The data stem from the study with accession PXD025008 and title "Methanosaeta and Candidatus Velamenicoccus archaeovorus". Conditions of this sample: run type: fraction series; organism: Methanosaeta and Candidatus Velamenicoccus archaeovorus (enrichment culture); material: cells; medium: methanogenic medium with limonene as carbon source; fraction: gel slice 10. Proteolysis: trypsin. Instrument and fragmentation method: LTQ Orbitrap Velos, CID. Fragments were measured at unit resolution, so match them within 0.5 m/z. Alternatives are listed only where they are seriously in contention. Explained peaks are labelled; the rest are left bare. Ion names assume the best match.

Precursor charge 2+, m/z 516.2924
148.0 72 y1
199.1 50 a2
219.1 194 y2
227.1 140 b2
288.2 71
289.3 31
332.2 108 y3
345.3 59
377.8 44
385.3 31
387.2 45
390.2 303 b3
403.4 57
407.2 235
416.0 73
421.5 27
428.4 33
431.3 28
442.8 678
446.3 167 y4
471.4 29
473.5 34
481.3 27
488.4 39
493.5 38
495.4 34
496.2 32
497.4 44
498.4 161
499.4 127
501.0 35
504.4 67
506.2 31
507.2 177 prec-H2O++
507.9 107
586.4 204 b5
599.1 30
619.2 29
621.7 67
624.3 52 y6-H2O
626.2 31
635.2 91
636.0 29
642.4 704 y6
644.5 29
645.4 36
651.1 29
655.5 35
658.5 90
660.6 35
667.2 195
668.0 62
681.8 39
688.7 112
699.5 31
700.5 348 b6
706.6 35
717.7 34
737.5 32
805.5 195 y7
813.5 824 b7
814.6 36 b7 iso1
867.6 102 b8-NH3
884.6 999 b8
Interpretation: LIYPVNIAE
Conf.: near certain
Molecular formula: C49H78N10O14; Theoretical neutral mass: 1030.5699 Da; Explained intensity: 59%; Neutral mass: 1030.570 Da